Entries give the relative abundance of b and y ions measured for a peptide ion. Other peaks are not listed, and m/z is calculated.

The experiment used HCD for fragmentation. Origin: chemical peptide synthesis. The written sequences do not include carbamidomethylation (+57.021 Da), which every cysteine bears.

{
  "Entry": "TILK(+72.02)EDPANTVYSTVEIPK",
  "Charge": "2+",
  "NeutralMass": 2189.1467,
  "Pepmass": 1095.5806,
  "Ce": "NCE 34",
  "mass_to_charge": [147.113, 215.139, 244.166, 328.223, 357.250, 486.292, 528.339, 585.361, 772.409, 773.440, 936.504, 1035.572, 1250.663, 1418.753, 1533.780],
  "height": [19, 89, 100, 17, 14, 12, 8, 5, 7, 8, 15, 9, 6, 28, 9],
  "annotation": ["y1", "b2", "y2", "b3", "y3", "y4", "b4", "y5", "b6", "y7", "y8", "y9", "y11", "y13", "y14"]
}

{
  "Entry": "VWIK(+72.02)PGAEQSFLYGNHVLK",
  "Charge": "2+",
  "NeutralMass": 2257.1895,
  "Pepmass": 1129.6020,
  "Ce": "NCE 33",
  "mass_to_charge": [286.155, 399.239, 496.324, 599.355, 610.367, 667.389, 830.428, 930.486, 943.536, 1090.604, 1177.636, 1434.738, 1562.796, 1659.849],
  "height": [100, 17, 4, 6, 6, 13, 15, 4, 8, 7, 9, 6, 7, 52],
  "annotation": ["b2", "b3", "y4", "b4", "y5", "y6", "y15++", "y16++", "y8", "y9", "y10", "y12", "y14", "y15"]
}

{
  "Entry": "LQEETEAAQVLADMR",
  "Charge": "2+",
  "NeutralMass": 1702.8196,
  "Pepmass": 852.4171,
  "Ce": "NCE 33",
  "mass_to_charge": [175.119, 242.150, 306.159, 371.193, 421.186, 492.223, 500.235, 605.308, 704.376, 832.435, 872.400, 903.472, 974.509, 1103.551, 1204.599, 1333.642, 1462.684],
  "height": [38, 96, 100, 38, 10, 19, 13, 28, 19, 33, 8, 47, 60, 39, 51, 32, 60],
  "annotation": ["y1", "b2", "y2", "b3", "y3", "y4", "b4", "y5", "y6", "y7", "b8", "y8", "y9", "y10", "y11", "y12", "y13"]
}

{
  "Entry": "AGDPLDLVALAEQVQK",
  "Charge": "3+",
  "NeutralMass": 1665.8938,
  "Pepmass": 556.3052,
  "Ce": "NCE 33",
  "mass_to_charge": [129.066, 147.113, 244.093, 275.171, 341.146, 351.693, 374.240, 408.235, 454.230, 502.298, 569.257, 631.341, 682.341, 702.378, 712.411, 781.409, 798.436, 815.462, 852.446, 886.499, 965.530, 985.568, 1036.567, 1098.652, 1213.679, 1326.763],
  "height": [13, 17, 16, 20, 3, 2, 20, 3, 7, 18, 28, 44, 65, 100, 1, 31, 3, 41, 27, 55, 4, 9, 1, 2, 5, 1],
  "annotation": ["b2", "y1", "b3", "y2", "b4", "y6++", "y3", "y7++", "b5", "y4", "b6", "y5", "b7", "y6", "y13++", "b8", "y15++", "y7", "b9", "y8", "b10", "y9", "b11", "y10", "y11", "y12"]
}

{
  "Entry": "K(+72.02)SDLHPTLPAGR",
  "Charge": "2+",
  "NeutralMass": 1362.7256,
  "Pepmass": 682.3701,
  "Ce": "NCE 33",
  "mass_to_charge": [175.119, 232.140, 288.155, 303.178, 356.211, 400.230, 403.182, 424.741, 481.283, 513.314, 516.266, 538.796, 582.312, 614.362, 653.325, 711.415, 750.378, 848.474, 851.426, 961.558, 964.510, 1061.563, 1076.585, 1132.600, 1163.617, 1189.621],
  "height": [3, 1, 6, 1, 2, 16, 20, 7, 1, 3, 6, 2, 3, 5, 19, 100, 1, 15, 1, 2, 5, 4, 3, 1, 3, 1],
  "annotation": ["y1", "y2", "b2", "y3", "y7++", "y4", "b3", "y8++", "y9++", "y5", "b4", "y10++", "y11++", "y6", "b5", "y7", "b6", "y8", "b7", "y9", "b8", "b9", "y10", "b10", "y11", "b11"]
}